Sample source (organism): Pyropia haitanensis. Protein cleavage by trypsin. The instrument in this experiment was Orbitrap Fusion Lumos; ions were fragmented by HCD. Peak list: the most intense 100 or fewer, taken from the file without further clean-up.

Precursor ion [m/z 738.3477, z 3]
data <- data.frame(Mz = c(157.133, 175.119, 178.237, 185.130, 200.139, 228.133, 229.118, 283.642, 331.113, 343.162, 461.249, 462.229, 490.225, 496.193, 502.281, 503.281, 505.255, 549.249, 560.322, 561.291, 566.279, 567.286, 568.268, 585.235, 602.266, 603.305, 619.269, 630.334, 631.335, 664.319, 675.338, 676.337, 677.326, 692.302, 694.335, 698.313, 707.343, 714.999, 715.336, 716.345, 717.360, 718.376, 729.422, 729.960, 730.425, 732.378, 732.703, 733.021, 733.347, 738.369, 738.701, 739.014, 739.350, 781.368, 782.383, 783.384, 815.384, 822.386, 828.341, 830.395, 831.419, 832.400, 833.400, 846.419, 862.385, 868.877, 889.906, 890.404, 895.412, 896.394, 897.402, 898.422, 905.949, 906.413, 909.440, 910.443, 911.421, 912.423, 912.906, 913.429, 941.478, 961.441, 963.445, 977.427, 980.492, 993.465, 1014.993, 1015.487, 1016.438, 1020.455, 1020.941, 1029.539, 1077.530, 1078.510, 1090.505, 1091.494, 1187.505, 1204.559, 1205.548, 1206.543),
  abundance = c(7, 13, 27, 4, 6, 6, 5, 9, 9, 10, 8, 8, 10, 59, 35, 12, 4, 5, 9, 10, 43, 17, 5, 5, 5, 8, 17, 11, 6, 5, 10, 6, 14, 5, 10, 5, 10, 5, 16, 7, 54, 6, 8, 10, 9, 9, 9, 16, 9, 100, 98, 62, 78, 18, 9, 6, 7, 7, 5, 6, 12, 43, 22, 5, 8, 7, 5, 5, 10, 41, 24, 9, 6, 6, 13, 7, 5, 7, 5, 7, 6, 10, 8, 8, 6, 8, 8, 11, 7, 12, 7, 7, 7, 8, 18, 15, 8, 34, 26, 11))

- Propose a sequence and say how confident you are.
  GGLDFLKDDENIN[Deamidated]SQPFM[Oxidation]R, probable / GGLDFLKDDEN[Deamidated]INSQPFM[Oxidation]R, outside chance
The doubt is over which residue is modified.

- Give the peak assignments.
  y1 175.12, a3 200.14, b3 228.13, y4++ 283.64, b4 343.16, b5 490.23, y4-CH4SO 502.28, y4-CH4SO M+1 503.28, y4-NH3 549.25, y4 566.28, y4 M+1 567.29, b6 603.31, y5-CH4SO 630.33, y5-CH4SO M+1 631.34, y5 694.34, y6 781.37, b15-H2O++ 815.38, y7-CH4SO 832.40, y7-CH4SO M+1 833.40, b8 846.42, y14++ 862.39, y7 896.39, y7 M+1 897.40, y16++ 993.47, y18++ 1078.51, b10 1090.51, b11-NH3 1187.51, b11 1204.56